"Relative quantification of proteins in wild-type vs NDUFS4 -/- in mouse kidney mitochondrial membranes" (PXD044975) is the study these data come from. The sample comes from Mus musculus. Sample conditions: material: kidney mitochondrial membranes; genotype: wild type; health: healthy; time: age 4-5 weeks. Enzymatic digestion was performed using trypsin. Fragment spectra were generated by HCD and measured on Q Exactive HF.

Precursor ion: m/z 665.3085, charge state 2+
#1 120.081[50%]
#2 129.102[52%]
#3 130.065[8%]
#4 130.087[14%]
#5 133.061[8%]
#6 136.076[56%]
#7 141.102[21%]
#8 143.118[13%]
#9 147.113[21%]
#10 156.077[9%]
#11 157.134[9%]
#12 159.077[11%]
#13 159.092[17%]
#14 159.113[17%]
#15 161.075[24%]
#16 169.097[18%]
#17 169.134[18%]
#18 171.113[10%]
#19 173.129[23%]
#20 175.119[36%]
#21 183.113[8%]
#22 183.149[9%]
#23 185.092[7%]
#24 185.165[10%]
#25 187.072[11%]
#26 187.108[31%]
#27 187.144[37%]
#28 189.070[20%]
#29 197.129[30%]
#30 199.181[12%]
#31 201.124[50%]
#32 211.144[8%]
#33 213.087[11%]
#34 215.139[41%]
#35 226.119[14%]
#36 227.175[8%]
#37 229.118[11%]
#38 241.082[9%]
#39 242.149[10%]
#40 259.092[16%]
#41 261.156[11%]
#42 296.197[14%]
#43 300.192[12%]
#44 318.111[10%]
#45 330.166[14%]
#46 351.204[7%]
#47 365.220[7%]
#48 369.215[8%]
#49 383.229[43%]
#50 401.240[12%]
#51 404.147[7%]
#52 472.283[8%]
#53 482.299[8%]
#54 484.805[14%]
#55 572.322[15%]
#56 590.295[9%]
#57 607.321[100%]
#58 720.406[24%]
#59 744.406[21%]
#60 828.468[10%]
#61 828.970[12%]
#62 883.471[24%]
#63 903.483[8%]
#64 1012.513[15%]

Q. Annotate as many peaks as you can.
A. 607.321: y5+; 136.076: immonium Y; 120.081: immonium F; 175.119: y1+; 883.471: y7+; 161.075: a2+; 720.406: y6+; 189.070: b2+; 1012.513: y8+; 318.111: b3+; 590.295: y5-NH3+

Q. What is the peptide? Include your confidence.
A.
- GMEEYIPSTFR (0.99)

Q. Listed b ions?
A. b2 and b3.

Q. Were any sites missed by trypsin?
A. None.

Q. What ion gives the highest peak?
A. The peak at m/z 607.321 is the ion y5+, which here means the last 5 residues (PSTFR), charge 1+.